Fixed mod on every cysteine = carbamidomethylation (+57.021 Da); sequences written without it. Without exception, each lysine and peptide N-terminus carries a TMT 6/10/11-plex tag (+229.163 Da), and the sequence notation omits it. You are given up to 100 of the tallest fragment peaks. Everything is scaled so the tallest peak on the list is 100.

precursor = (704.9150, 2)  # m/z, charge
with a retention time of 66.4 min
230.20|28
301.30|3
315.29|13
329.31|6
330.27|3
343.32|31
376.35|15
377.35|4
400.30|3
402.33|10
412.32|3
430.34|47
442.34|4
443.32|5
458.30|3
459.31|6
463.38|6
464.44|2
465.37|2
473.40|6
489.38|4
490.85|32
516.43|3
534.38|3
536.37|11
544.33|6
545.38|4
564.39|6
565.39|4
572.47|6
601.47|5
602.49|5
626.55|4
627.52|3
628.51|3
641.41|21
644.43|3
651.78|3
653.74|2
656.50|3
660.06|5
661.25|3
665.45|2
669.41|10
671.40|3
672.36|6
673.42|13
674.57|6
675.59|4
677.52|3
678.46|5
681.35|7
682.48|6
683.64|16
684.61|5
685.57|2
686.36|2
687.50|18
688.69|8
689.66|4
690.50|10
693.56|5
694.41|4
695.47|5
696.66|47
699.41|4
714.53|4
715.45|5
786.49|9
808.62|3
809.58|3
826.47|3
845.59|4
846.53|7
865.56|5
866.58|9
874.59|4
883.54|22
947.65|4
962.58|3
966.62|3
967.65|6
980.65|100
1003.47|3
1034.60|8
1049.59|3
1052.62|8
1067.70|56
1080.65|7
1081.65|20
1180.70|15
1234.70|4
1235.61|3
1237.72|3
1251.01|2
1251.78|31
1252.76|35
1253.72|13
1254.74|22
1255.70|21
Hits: {"VNTGLMTSK": "90%"}
Modified residues: only the fixed ones; Formula: C55[13C]8H111N13[15N]2O18S; Monoisotopic mass: 1407.8161 Da; Mass error: -0.5 ppm; Matched intensity: 10%; Source protein: CAP-Gly domain-containing linker protein 4 (CLIP4, Q8N3C7); Position in protein: 386-394; Order not shown by the fragments: none
Explained peaks: 301.30 a(1), 329.31 b(1), 376.35 y(1), 377.35 y(1) M+1, 443.32 b(2), 463.38 y(2), 464.44 y(2) M+1, 516.43 a(3), 544.33 b(3), 564.39 y(3), 601.47 b(4), 678.46 y(4)-NH3, 695.47 y(4), 714.53 b(5), 808.62 y(5), 845.59 b(6), 865.56 y(6), 966.62 y(7), 1080.65 y(8)

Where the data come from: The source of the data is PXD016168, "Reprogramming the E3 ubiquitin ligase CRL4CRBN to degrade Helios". The sample was taken from Homo sapiens. For digestion, trypsin was used. Acquisition details: instrument Orbitrap Fusion Lumos, fragmentation CID. Fragment tolerance: 0.5 m/z.